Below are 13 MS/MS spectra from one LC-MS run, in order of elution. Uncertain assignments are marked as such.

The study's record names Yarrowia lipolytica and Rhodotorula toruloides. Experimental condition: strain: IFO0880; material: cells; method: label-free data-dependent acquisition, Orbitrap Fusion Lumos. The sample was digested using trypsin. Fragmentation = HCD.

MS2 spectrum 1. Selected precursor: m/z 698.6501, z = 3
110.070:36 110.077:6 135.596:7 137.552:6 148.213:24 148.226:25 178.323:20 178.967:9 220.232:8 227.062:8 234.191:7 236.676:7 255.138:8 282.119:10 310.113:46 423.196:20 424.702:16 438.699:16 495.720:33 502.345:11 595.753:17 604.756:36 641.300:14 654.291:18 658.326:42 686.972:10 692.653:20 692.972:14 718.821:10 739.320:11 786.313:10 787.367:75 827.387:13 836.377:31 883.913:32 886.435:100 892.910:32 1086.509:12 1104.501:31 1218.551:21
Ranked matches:
- DGHLTASGHNW(diox)VEGQGSGPR [weak]
Fragment annotation: 886.435 [y9], 787.367 [y8], 310.113 [b3], 658.326 [y7], 604.756 [b11 2+], 110.070 [imm. H], 495.720 [b10 2+], 892.910 [y17 2+], 883.913 [y17-H2O 2+], 836.377 [y16 2+], 1104.501 [y10], 1218.551 [y11], 423.196 [b4], 692.653 [parent-H2O 3+], 654.291 [b12 2+], 595.753 [b11-H2O 2+], 438.699 [b9 2+], 641.300 [y7-NH3], 692.972 [parent-NH3 3+], 1086.509 [y10-H2O], 282.119 [a3], 718.821 [b13 2+]

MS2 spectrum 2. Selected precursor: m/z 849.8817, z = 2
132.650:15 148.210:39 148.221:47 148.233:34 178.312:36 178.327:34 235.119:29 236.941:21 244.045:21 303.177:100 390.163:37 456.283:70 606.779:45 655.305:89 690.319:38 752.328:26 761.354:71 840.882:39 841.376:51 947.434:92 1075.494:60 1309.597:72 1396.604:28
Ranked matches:
- SSNTPHQWAGTNDQR [very strong]
Calculated monoisotopic mass: 1697.7506 Da | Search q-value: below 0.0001 | Cleavage: one end was not made by the enzyme
Fragment annotation: 303.177 [y2], 947.434 [y8], 655.305 [y11 2+], 1309.597 [y11], 761.354 [y7], 1075.494 [y9], 841.376 [parent-NH3 2+], 606.779 [y10 2+], 840.882 [parent-H2O 2+], 690.319 [y6], 390.163 [b4], 235.119 [int PH], 1396.604 [b13], 752.328 [b7]

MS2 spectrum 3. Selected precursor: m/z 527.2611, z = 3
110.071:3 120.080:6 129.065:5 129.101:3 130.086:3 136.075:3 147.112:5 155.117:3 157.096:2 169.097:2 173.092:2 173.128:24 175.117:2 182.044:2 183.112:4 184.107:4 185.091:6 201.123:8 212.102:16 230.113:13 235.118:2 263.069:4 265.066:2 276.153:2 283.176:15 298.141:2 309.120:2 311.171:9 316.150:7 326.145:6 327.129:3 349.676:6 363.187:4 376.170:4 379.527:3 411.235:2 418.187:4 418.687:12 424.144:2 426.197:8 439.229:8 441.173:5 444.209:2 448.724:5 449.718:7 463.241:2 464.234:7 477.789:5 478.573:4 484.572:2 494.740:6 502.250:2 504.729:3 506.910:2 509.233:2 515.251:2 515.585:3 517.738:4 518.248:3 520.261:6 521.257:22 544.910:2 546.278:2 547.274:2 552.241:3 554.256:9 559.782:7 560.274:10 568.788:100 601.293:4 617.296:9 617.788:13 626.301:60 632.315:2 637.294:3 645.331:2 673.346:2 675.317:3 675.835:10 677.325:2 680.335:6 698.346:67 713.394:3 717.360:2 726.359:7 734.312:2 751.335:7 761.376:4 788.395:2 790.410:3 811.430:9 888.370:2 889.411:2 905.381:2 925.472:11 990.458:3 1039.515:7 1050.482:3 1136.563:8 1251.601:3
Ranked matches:
- GATVDPNNLPHTSEK [very strong]
Calculated monoisotopic mass: 1578.7638 Da | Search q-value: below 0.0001 | Cleavage: one end was not made by the enzyme
Fragment annotation: 568.788 [y10 2+], 698.346 [y6], 626.301 [y11 2+], 173.128 [int TV-CO], 521.257 [parent-H2O 3+], 212.102 [b3-H2O], 617.788 [y11-NH3 2+], 230.113 [b3], 925.472 [y8], 675.835 [y12 2+], 560.274 [y10-NH3 2+], 811.430 [y7], 311.171 [b4-H2O], 617.296 [y11-H2O 2+], 201.123 [int TV], 439.229 [int PNNL], 426.197 [b5-H2O], 1136.563 [y10], 751.335 [b8-H2O], 464.234 [y4], 559.782 [y10-H2O 2+], 316.150 [int TVD], 1039.515 [y9], 726.359 [y13 2+], 680.335 [y6-H2O], 326.145 [int PNN], 520.261 [y9 2+], 349.676 [y6 2+], 129.065 [b2], 441.173 [int DPNN], 147.112 [y1], 363.187 [y3], 601.293 [y5], 183.112 [int TV-H2O], 637.294 [b7-H2O], 129.101 [y1-H2O], 110.071 [imm. H], 327.129 [int DPN], 1251.601 [y11], 130.086 [y1-NH3], 552.241 [int PHTSE], 463.241 [y8 2+], 235.118 [int PH], 298.141 [int TVD-H2O], 173.092 [y3-H2O 2+], 276.153 [y2], 484.572 [y13 3+], 444.209 [b5], 717.360 [y13-H2O 2+]

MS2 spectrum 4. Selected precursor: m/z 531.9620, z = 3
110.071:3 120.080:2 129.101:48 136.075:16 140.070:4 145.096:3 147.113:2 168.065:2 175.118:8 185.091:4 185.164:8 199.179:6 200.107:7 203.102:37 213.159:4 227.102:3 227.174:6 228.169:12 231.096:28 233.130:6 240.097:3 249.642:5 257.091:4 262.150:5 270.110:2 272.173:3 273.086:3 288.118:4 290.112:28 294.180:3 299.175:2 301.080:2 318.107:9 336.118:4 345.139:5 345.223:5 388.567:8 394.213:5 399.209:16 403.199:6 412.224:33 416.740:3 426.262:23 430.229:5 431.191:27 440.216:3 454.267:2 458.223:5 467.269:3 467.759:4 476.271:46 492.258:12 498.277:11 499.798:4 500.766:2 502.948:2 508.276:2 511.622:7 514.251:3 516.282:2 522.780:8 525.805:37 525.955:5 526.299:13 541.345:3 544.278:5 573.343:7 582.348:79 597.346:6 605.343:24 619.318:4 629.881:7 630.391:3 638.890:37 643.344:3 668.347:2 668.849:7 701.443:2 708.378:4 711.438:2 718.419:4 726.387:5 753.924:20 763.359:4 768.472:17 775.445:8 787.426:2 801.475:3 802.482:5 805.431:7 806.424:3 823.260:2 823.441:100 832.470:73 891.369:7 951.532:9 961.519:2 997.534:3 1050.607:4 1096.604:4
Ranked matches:
- D(-h2o)GYIIVKPEVVHSR [strong]
Calculated monoisotopic mass: 1592.8675 Da | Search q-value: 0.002
Fragment annotation: 823.441 [y7], 582.348 [y10 2+], 476.271 [y8 2+], 638.890 [y11 2+], 525.805 [y9 2+], 412.224 [y7 2+], 290.112 [a3], 431.191 [b4], 426.262 [y11 3+], 399.209 [y3], 136.075 [imm. Y], 228.169 [int VK], 498.277 [y4], 951.532 [y8], 318.107 [b3], 185.164 [int IV-CO], 175.118 [y1], 629.881 [y11-H2O 2+], 573.343 [y10-H2O 2+], 805.431 [y7-H2O], 200.107 [y3 2+], 597.346 [y5], 199.179 [int II-CO], 227.174 [int II], 403.199 [a4], 544.278 [b5], 249.642 [y4 2+], 262.150 [y2], 726.387 [y6], 525.955 [parent-H2O 3+], 1050.607 [y9], 708.378 [y6-H2O], 467.759 [y8-NH3 2+], 213.159 [int IV], 1096.604 [b10], 643.344 [b6], 997.534 [b9], 110.071 [imm. H], 227.102 [int PE], 467.269 [y8-H2O 2+], 516.282 [a5], 299.175 [y5 2+], 454.267 [int VKPE]

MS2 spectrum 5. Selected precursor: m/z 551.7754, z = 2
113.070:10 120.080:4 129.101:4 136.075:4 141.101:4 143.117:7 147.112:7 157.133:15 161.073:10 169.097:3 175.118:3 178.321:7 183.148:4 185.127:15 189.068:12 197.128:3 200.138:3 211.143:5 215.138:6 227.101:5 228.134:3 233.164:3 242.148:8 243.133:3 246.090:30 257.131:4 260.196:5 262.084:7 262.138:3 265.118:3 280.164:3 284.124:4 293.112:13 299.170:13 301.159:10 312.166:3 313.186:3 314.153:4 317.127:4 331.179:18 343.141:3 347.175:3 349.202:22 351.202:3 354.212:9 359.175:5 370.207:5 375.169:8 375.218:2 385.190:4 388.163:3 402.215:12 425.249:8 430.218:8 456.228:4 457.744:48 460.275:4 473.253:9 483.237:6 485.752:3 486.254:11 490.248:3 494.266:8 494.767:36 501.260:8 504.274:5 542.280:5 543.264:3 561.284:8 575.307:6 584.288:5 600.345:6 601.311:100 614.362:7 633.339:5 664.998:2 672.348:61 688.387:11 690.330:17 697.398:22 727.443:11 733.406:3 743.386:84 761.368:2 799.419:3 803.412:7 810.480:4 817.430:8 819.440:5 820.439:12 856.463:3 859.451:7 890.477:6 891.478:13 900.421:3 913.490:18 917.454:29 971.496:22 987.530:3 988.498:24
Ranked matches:
- GMGLAAPPTMR at M+1 [strong]
Calculated monoisotopic mass: 1100.5471 Da | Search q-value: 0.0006
Fragment annotation: 601.311 [y5], 743.386 [y7], 672.348 [y6], 246.090 [b3], 331.179 [a4], 913.490 [y9], 189.068 [b2], 486.254 [y4-H2O], 301.159 [y5 2+], 161.073 [a2], 242.148 [int GLA], 483.237 [b6-H2O], 542.280 [parent-H2O 2+], 359.175 [b4], 584.288 [y5-NH3], 856.463 [y8], 175.118 [y1], 313.186 [int GLAA]

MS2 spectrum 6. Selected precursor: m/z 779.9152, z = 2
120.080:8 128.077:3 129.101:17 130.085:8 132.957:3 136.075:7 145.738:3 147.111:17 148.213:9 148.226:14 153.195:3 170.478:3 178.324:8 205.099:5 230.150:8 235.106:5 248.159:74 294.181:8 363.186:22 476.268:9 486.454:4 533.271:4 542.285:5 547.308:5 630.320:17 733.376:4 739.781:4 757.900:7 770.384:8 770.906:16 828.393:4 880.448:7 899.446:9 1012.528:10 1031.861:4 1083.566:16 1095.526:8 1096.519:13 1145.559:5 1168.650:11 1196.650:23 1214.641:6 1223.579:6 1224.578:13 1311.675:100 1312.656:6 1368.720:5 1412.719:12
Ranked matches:
- TMGEGRPVAIALDTK [very strong]
Calculated monoisotopic mass: 1557.8185 Da | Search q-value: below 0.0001 | Cleavage: one end was not made by the enzyme
Fragment annotation: 1311.675 [b13], 248.159 [y2], 1196.650 [b12], 363.186 [y3], 147.111 [y1], 129.101 [y1-H2O], 770.906 [parent-H2O 2+], 1083.566 [b11], 1412.719 [b14], 1168.650 [a12], 1012.528 [b10], 899.446 [b9], 476.268 [y4], 230.150 [y2-H2O], 130.085 [y1-NH3], 542.285 [b11 2+], 205.099 [a2], 547.308 [y5], 533.271 [b11-H2O 2+], 828.393 [b8]

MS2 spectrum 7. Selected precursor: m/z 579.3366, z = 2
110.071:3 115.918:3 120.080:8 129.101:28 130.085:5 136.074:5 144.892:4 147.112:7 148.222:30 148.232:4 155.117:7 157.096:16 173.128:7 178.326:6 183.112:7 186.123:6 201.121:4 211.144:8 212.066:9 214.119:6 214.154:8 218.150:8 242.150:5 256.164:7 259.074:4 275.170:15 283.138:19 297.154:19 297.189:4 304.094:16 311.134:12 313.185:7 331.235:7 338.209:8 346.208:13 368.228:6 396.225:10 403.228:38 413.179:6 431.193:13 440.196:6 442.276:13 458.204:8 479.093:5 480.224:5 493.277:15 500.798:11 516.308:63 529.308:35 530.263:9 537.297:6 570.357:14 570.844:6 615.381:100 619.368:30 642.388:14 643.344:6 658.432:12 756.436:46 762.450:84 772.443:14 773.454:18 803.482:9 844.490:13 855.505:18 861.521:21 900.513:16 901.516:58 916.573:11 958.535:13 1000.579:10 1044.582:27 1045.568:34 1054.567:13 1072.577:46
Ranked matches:
- LS(-h2o)NVFVIGAGAK [strong]
Calculated monoisotopic mass: 1156.6604 Da | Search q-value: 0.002
Fragment annotation: 615.381 [y7], 762.450 [y8], 516.308 [y6], 403.228 [y5], 129.101 [y1-H2O], 1044.582 [y11], 861.521 [y9], 297.154 [b3], 283.138 [int S(-h2o)NV], 275.170 [y3], 958.535 [y10-NH3], 844.490 [y9-NH3], 346.208 [y4], 396.225 [b4], 218.150 [y2], 120.080 [imm. F], 183.112 [b2], 147.112 [y1], 155.117 [a2], 368.228 [a4], 242.150 [int IGA], 130.085 [y1-NH3], 201.121 [y2-NH3]

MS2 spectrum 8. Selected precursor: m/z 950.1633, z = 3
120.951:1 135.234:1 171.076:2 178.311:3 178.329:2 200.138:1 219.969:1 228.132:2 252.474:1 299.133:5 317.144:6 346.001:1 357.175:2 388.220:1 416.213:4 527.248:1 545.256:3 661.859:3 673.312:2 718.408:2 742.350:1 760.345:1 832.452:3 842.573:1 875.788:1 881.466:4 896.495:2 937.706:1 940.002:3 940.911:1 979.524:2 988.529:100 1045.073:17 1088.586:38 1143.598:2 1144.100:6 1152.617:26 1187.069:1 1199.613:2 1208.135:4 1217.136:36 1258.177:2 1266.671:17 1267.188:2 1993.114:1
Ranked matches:
- STQVEQSLPSQVELPESVQVGTRPPR [strong]
Calculated monoisotopic mass: 2847.4726 Da | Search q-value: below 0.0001 | Organism: Rhodotorula toruloides | Cleavage: one end was not made by the enzyme
Fragment annotation: 988.529 [y18 2+], 1088.586 [y20 2+], 1217.136 [y22 2+], 1152.617 [y21 2+], 1045.073 [y19 2+], 1266.671 [y23 2+], 317.144 [b3], 1144.100 [y21-NH3 2+], 299.133 [b3-H2O], 416.213 [b4], 1208.135 [y22-H2O 2+], 940.002 [y17 2+], 545.256 [b5], 832.452 [y15 2+], 661.859 [y12 2+], 357.175 [int QVE], 171.076 [b2-H2O], 718.408 [y13 2+], 228.132 [int QV], 673.312 [b6], 979.524 [y18-H2O 2+], 388.220 [a4], 527.248 [b5-H2O], 760.345 [b7], 200.138 [int QV-CO]

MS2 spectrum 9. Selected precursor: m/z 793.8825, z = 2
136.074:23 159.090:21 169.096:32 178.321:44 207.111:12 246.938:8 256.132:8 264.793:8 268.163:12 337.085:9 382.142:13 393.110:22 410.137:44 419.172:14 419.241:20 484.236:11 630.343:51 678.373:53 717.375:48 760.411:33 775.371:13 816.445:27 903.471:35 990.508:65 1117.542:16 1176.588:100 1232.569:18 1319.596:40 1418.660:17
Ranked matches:
- PAVSDNENPPFPFR [strong]
Calculated monoisotopic mass: 1585.7525 Da | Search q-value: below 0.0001 | Organism: Rhodotorula toruloides
Fragment annotation: 1319.596 [y11], 760.411 [y6], 169.096 [b2], 419.241 [y3], 1232.569 [y10], 1418.660 [y12], 1117.542 [y9], 268.163 [b3]

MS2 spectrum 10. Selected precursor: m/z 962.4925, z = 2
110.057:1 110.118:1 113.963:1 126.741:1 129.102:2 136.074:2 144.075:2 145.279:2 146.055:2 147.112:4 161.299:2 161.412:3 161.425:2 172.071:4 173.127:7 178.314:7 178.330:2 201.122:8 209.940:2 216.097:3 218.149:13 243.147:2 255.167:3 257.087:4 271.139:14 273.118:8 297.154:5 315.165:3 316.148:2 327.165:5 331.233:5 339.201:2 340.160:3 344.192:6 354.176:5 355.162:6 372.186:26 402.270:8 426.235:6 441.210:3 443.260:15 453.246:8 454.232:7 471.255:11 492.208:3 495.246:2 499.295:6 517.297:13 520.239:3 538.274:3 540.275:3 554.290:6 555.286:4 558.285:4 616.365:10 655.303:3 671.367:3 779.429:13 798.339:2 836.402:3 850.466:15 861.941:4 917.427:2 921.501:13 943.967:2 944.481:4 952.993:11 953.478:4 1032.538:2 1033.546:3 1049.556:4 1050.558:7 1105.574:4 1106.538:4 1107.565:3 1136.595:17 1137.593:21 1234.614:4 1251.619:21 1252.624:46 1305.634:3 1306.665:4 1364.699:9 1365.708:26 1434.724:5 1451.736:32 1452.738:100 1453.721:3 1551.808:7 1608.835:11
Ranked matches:
- VTNGVSLDSQAAYVDAIAK at M+2 [strong]
Calculated monoisotopic mass: 1920.9793 Da | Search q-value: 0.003
Fragment annotation: 1452.738 [y14 isotope], 1252.624 [y12 isotope], 1451.736 [y14], 372.186 [b4], 1365.708 [y13 isotope], 1137.593 [y11 isotope], 1251.619 [y12], 1136.595 [y11], 850.466 [y8], 443.260 [a5], 271.139 [int NGV], 779.429 [y7], 517.297 [y5], 218.149 [y2], 921.501 [y9], 952.993 [parent-NH3 2+], 471.255 [b5], 616.365 [y6], 1364.699 [y13], 453.246 [b5-H2O], 273.118 [int TNG], 402.270 [y4], 201.122 [b2], 454.232 [b5-NH3], 1050.558 [y10 isotope], 173.127 [a2], 355.162 [b4-NH3], 344.192 [a4], 354.176 [b4-H2O], 1434.724 [y14-NH3], 331.233 [y3], 297.154 [b3-H2O], 172.071 [int NG], 1049.556 [y10], 147.112 [y1], 558.285 [b6], 540.275 [b6-H2O], 315.165 [b3], 1033.546 [y10-NH3 isotope], 216.097 [int TN], 671.367 [b7], 1032.538 [y10-NH3], 316.148 [int SLD], 129.102 [y1-H2O], 136.074 [imm. Y], 144.075 [int NG-CO]

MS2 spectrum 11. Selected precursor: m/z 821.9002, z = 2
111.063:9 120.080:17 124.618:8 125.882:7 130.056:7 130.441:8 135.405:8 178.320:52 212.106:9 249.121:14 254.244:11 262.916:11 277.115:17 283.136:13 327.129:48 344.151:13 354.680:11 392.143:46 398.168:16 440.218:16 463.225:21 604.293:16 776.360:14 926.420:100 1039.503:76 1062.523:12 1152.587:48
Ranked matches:
- FEDVLLGQYTASGDK [strong]
Calculated monoisotopic mass: 1641.7886 Da | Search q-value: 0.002
Fragment annotation: 926.420 [y9], 1039.503 [y10], 1152.587 [y11], 392.143 [b3], 120.080 [imm. F], 277.115 [b2], 604.293 [b5], 249.121 [a2]

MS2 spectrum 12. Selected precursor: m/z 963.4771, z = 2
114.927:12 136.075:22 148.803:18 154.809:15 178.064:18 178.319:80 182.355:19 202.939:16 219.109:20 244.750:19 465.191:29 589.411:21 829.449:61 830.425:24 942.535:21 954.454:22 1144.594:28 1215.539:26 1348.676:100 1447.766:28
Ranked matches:
- LN(deam)SYVGFDSLPQQIESK [strong]
Calculated monoisotopic mass: 1924.9418 Da
Fragment annotation: 1348.676 [y12], 829.449 [y7], 1144.594 [y10], 1447.766 [y13], 136.075 [imm. Y], 942.535 [y8]

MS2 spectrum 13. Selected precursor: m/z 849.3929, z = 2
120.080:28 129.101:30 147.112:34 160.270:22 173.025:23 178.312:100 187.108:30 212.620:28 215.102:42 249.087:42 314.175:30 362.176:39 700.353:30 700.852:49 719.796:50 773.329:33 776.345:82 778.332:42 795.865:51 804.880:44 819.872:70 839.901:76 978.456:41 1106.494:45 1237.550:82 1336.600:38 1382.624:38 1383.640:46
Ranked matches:
- TM(ox)LVMQSIMGNWDR [strong]
Calculated monoisotopic mass: 1696.7735 Da | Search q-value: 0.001 | Cleavage: one end was not made by the enzyme
Fragment annotation: 1237.550 [y10], 1106.494 [y9], 249.087 [b2], 778.332 [y6], 978.456 [y8], 362.176 [b3], 1336.600 [y11]